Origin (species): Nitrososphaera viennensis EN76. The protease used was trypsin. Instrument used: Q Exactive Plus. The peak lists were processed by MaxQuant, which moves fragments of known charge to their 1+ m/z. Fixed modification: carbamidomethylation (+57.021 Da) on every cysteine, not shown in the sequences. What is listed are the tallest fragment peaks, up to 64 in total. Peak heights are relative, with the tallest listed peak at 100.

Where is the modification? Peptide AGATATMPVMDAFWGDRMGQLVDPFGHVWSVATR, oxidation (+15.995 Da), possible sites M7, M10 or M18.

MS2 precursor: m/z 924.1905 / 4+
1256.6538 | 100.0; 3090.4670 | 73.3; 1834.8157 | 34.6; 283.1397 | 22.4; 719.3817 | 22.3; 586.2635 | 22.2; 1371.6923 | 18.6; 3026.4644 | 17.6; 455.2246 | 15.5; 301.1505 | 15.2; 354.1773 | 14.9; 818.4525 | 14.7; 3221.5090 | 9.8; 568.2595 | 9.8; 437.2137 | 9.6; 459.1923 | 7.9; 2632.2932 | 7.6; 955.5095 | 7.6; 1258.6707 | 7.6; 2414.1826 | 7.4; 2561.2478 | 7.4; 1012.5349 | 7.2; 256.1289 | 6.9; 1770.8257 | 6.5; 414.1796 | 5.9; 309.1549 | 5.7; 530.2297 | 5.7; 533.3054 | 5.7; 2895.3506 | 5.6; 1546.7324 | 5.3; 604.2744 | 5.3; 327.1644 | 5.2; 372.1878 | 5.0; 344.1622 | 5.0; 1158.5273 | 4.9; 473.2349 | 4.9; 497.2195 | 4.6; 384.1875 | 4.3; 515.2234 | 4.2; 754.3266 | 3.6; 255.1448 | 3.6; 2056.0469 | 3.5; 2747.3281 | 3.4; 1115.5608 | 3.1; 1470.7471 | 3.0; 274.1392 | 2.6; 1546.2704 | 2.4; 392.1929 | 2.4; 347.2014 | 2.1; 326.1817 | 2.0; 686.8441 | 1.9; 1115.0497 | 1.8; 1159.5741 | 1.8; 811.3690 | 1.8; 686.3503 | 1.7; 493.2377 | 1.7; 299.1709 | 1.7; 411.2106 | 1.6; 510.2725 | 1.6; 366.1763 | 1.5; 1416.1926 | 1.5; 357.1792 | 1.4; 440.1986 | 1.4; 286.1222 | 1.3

The site that agrees with b7 at 604.2744 and y27 at 3090.4670 is M10 and not M7. Looking at y21 at 2414.1826, y22 at 2561.2478 and y23 at 2632.2932, the match is with M10, not with M18. Localized to M10: AGATATMPVM(ox)DAFWGDRMGQLVDPFGHVWSVATR.

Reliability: 95%
Identified fragments:
y11	1256.6538
y27	3090.4670
b4-H2O	283.1397
y6	719.3817
b7-H2O	586.2635
y12	1371.6923
y27-CH4SO	3026.4644
b6-H2O	455.2246
b4	301.1505
b5-H2O	354.1773
y7	818.4525
y28	3221.5090
internal PVM(ox)D	459.1923
y23	2632.2932
y8	955.5095
y21	2414.1826
y22	2561.2478
y9	1012.5349
internal TAT-H2O	256.1289
internal PVM(ox)DA	530.2297
y5	533.3054
b7	604.2744
b5	372.1878
internal PVM(ox)	344.1622
b6	473.2349
y18	2056.0469
y24	2747.3281
y13	1470.7471
internal TAT	274.1392
y3	347.2014
y12^2	686.3503
internal GQL	299.1709